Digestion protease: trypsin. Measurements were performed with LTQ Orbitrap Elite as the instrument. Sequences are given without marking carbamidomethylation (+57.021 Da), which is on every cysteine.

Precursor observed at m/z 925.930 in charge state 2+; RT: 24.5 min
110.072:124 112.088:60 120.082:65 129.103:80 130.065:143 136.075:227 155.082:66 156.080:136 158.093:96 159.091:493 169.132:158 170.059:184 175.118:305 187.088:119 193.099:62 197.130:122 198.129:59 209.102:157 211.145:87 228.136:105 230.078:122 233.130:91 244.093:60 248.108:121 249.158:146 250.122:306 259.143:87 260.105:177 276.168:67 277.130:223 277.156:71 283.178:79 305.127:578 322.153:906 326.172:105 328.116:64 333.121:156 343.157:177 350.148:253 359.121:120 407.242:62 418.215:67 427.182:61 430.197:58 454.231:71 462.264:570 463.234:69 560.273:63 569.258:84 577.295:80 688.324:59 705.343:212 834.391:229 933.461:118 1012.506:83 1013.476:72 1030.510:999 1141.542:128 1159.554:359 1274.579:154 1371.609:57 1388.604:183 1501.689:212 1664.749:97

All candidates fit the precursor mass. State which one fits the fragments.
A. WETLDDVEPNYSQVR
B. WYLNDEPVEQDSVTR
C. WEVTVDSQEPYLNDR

Choice B (WYLNDEPVEQDSVTR). A count of matched b and y ions gives 2 for A, 15 for B and 2 for C.

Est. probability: 99%
Fragment ions: 112.088 [R-NH3 immonium]; 136.075 [Y immonium]; 158.093 [y(1)-NH3]; 159.091 [W immonium]; 175.118 [y(1)]; 230.078 [ND internal]; 244.093 [QD internal]; 249.158 [YL-CO internal]; 259.143 [y(2)-NH3]; 276.168 [y(2)]; 277.156 [YL internal]; 322.153 [a(2)]; 343.157 [LND internal]; 350.148 [b(2)]; 462.264 [y(4)]; 463.234 [b(3)]; 560.273 [y(5)-NH3]; 577.295 [y(5)]; 688.324 [y(6)-NH3]; 705.343 [y(6)]; 834.391 [y(7)]; 933.461 [y(8)]; 1012.506 [y(9)-H2O]; 1013.476 [y(9)-NH3]; 1030.510 [y(9)]; 1141.542 [y(10)-H2O]; 1159.554 [y(10)]; 1274.579 [b(10)]; 1371.609 [b(11)-H2O]; 1388.604 [y(12)]; 1501.689 [y(13)]; 1664.749 [y(14)]